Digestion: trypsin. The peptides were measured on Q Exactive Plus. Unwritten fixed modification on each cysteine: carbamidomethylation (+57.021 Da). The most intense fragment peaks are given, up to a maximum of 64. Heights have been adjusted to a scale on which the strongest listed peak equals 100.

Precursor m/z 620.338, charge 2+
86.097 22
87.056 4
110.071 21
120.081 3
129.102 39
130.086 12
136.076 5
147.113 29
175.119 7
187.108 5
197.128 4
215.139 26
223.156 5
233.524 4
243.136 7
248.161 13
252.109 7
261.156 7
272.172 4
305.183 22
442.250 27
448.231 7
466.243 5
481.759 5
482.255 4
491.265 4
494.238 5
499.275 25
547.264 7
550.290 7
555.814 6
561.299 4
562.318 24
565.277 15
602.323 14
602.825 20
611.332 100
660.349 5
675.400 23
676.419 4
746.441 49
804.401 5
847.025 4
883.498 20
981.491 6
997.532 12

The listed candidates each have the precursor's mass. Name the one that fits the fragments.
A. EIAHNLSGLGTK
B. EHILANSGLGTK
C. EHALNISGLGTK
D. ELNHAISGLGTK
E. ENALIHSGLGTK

D, peptide ELNHAISGLGTK. b and y ion matches: 10 for A, 5 for B, 7 for C, 14 for D and 5 for E.

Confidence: 99%
Explained peaks: 86.10 (L/I immonium), 87.06 (N immonium), 110.07 (H immonium), 129.10 (y1-18), 130.09 (y1-17), 147.11 (y1), 215.14 (a2), 243.14 (b2), 248.16 (y2), 252.11 (internal NH), 305.18 (y3), 442.25 (y9^2), 466.24 (a4), 494.24 (b4), 499.28 (y10^2), 547.26 (b5-18), 555.81 (y11^2), 562.32 (y6), 565.28 (b5), 611.33 (prec-18^2), 660.35 (b6-18), 675.40 (y7), 746.44 (y8), 804.40 (b8-18), 883.50 (y9), 997.53 (y10)